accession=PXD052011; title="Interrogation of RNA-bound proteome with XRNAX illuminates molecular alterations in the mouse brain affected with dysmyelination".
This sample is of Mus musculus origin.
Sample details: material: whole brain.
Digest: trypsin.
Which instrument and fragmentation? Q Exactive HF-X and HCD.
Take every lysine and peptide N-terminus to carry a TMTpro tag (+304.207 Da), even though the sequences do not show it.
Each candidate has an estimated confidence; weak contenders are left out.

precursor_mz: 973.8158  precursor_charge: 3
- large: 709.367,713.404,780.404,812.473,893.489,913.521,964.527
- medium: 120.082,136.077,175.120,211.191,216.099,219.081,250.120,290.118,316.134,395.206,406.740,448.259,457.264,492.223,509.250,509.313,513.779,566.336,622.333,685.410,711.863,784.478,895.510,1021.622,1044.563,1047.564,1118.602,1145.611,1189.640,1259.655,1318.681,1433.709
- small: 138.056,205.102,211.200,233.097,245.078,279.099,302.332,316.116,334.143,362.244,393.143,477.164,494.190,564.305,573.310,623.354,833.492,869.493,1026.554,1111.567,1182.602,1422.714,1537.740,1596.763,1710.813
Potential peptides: {"GFGFVTMTNYDEAAM[+15.9949]AIASLNGYR": "confident, 99%"}
PTMs: oxidation on M15 | Molecular formula: C123[13C]7H196N30[15N]2O40S2 | Cleavages seen: 21 of 23 | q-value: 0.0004 | Observed mass: 2918.426 Da | Order not shown by the fragments: E12-A13, G22-Y23
Fragment annotation: {"120.08": "Imm-F", "136.08": "Imm-Y", "175.12": "y1", "205.10": "internal-TM-CO", "216.10": "internal-TN", "219.08": "internal-AM[+15.9949]", "233.10": "internal-TM", "245.08": "internal-DE", "279.10": "internal-YD", "290.12": "internal-AAM[+15.9949]", "316.12": "internal-DEA", "316.13": "internal-TMT-H2O", "334.14": "internal-TMT", "362.24": "b1", "393.14": "internal-NYD", "395.21": "y3", "492.22": "y4-NH3", "494.19": "internal-TNYD", "509.25": "y4", "509.31": "b2", "566.34": "b3", "622.33": "y5", "709.37": "y6", "713.40": "b4", "780.40": "y7", "784.48": "a5", "812.47": "b5", "893.49": "y8", "895.51": "b6-H2O", "913.52": "b6", "964.53": "y9", "1026.55": "b7-H2O", "1044.56": "b7", "1047.56": "y10-CH4SO", "1111.57": "y10", "1118.60": "y11-CH4SO", "1145.61": "b8", "1182.60": "y11", "1189.64": "y12-CH4SO", "1259.66": "b9", "1318.68": "y13-CH4SO", "1422.71": "b10", "1433.71": "y14-CH4SO", "1537.74": "b11", "1710.81": "y16-CH4SO"}